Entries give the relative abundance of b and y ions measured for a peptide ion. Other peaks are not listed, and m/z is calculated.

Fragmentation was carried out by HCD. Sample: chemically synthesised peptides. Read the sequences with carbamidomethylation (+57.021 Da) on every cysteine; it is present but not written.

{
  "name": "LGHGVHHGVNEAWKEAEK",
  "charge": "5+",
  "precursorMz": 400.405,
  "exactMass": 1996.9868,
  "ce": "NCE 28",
  "peaks": {"504.760": [1000, "b10^2"],"398.204": [940, "b8^2"],"476.235": [870, "y4"],"604.330": [830, "y5"],"147.113": [680, "y1"],"395.708": [670, "y6^2"],"431.227": [560, "y7^2"],"569.281": [420, "b11^2"],"347.193": [400, "y3"],"447.738": [340, "b9^2"],"601.320": [280, "b6"],"790.409": [270, "y6"],"466.565": [200, "y12^3"],"564.281": [180, "y15^3"],"276.155": [170, "y2"],"308.172": [170, "b3"],"369.693": [170, "b7^2"],"495.748": [170, "y8^2"],"630.815": [170, "y11^2"],"302.669": [140, "y5^2"],"861.446": [120, "y7"],"171.113": [110, "b2"],"246.798": [100, "b7^3"],"365.193": [100, "b4"],"552.770": [100, "y9^2"],"464.262": [90, "b5"],"604.800": [90, "b12^2"],"699.344": [90, "y12^2"],"738.379": [80, "b7"],"265.805": [40, "b8^3"],"512.251": [40, "y13^3"],"545.274": [40, "y14^3"],"154.589": [30, "b3^2"],"301.164": [30, "b6^2"],"336.842": [30, "b10^3"],"202.115": [20, "y5^3"]}
}

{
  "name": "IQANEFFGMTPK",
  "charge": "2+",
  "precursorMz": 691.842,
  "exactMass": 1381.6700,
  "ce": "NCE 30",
  "peaks": {"1141.535": [1000, "y10"],"242.150": [600, "b2"],"244.166": [300, "y2"],"1070.498": [290, "y9"],"680.344": [260, "y6"],"827.412": [250, "y7"],"533.275": [220, "y5"],"345.213": [210, "y3"],"956.455": [130, "y8"],"313.187": [100, "b3"],"147.113": [60, "y1"],"1269.593": [60, "y11"],"476.254": [30, "y4"],"556.273": [30, "b5"],"427.230": [20, "b4"],"635.300": [10, "y11^2"]}
}

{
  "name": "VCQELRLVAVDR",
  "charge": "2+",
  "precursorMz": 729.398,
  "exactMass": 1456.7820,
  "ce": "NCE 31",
  "peaks": {"175.119": [1000, "y1"],"1283.678": [750, "b11"],"471.298": [270, "y8^2"],"260.106": [140, "b2"],"460.251": [140, "y4"],"672.404": [120, "y6"],"1069.582": [110, "b9"],"559.320": [100, "y5"],"998.545": [100, "b8"],"1168.651": [80, "b10"],"679.864": [70, "y11^2"],"290.146": [50, "y2"],"388.165": [50, "b3"],"450.242": [50, "b7^2"],"535.295": [50, "b9^2"],"599.849": [50, "y10^2"],"786.393": [50, "b6"],"899.477": [50, "b7"],"517.208": [40, "b4"],"393.700": [30, "b6^2"],"642.342": [30, "b11^2"],"389.214": [20, "y3"],"499.776": [20, "b8^2"]}
}

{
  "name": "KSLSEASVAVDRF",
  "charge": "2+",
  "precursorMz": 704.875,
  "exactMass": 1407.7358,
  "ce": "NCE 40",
  "peaks": {"322.187": [1000, "y2"],"1080.532": [617, "y10"],"864.457": [559, "y8"],"793.420": [412, "y7"],"1280.648": [412, "y12"],"607.320": [309, "y5"],"993.500": [309, "y9"],"1193.616": [279, "y11"],"216.134": [176, "b2"],"706.388": [162, "y6"],"437.214": [132, "y3"],"536.283": [118, "y4"],"329.218": [103, "b3"],"166.086": [59, "y1"],"416.250": [29, "b4"],"616.330": [29, "b6"],"703.362": [29, "b7"],"802.430": [29, "b8"],"873.468": [15, "b9"]}
}

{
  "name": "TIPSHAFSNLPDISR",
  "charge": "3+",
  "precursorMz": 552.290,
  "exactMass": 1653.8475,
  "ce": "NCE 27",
  "peaks": {"720.865": [1000, "y13^2"],"587.315": [510, "y5"],"215.139": [170, "b2"],"294.161": [170, "y5^2"],"628.823": [160, "y11^2"],"1048.542": [100, "y9"],"375.235": [90, "y3"],"955.463": [90, "b9"],"901.474": [70, "y8"],"1119.579": [70, "y10"],"672.339": [50, "y12^2"],"490.262": [40, "y4"],"700.399": [30, "y6"],"1068.547": [30, "b10"],"175.119": [20, "y1"],"262.151": [20, "y2"],"814.442": [20, "y7"]}
}

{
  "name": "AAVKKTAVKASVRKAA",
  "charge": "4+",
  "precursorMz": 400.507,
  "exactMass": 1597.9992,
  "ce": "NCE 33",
  "peaks": {"702.426": [1000, "y7"],"615.388": [820, "y12^2"],"631.389": [730, "y6"],"551.341": [550, "y11^2"],"415.764": [540, "y8^2"],"509.995": [520, "y15^3"],"453.293": [510, "y13^3"],"486.316": [480, "y14^3"],"679.436": [410, "y13^2"],"143.081": [370, "b2"],"830.521": [290, "y8"],"351.716": [260, "y7^2"],"465.298": [260, "y9^2"],"500.817": [200, "y10^2"],"599.388": [130, "b6"],"480.312": [120, "b14^3"],"503.991": [120, "b15^3"],"544.357": [120, "y5"],"670.425": [110, "b7"],"316.198": [90, "y6^2"],"410.594": [90, "y12^3"],"445.288": [90, "y4"],"929.589": [80, "y9"],"145.097": [70, "y3^2"],"498.340": [70, "b5"],"1000.626": [70, "y10"],"161.092": [60, "y2"],"310.535": [60, "y9^3"],"449.298": [60, "b9^2"],"289.187": [50, "y3"],"1101.674": [50, "y11"],"370.245": [40, "b4"],"769.493": [40, "b8"],"242.150": [30, "b3"],"334.214": [30, "y10^3"],"367.896": [30, "y11^3"],"385.250": [30, "b8^2"],"728.970": [30, "y14^2"],"257.169": [20, "b8^3"],"437.614": [20, "b13^3"],"272.682": [10, "y5^2"],"277.512": [10, "y8^3"]}
}

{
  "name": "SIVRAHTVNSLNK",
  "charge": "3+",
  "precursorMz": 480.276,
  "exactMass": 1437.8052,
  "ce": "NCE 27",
  "peaks": {"619.852": [1000, "y11^2"],"575.315": [510, "y5"],"383.222": [430, "b7^2"],"332.698": [330, "b6^2"],"533.294": [290, "b10^2"],"674.383": [280, "y6"],"775.431": [260, "y7"],"664.389": [240, "b6"],"147.113": [210, "y1"],"201.123": [210, "b2"],"489.778": [190, "b9^2"],"646.857": [190, "b12^2"],"261.156": [150, "y2"],"432.756": [100, "b8^2"],"388.219": [70, "y7^2"],"461.272": [70, "y4"],"527.330": [70, "b5"],"589.836": [70, "b11^2"],"570.318": [60, "y10^2"],"676.394": [60, "y12^2"],"765.437": [50, "b7"],"864.505": [40, "b8"],"456.749": [30, "y8^2"]}
}

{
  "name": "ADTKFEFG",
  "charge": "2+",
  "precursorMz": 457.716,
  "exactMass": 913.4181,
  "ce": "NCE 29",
  "peaks": {"223.108": [1000, "y2"],"692.325": [940, "b6"],"187.071": [740, "b2"],"728.361": [640, "y6"],"843.388": [220, "y7"],"627.314": [210, "y5"],"563.282": [150, "b5"],"346.666": [90, "b6^2"],"499.219": [80, "y4"],"288.119": [70, "b3"],"416.214": [60, "b4"],"839.393": [40, "b7"]}
}

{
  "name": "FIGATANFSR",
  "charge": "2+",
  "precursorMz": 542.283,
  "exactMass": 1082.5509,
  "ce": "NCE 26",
  "peaks": {"823.406": [1000, "y8"],"261.160": [230, "b2"],"695.347": [170, "y6"],"318.181": [100, "b3"],"594.299": [80, "y5"],"766.384": [50, "y7"],"468.749": [40, "y9^2"],"523.262": [40, "y4"],"389.218": [30, "b4"],"936.490": [30, "y9"],"409.219": [10, "y3"]}
}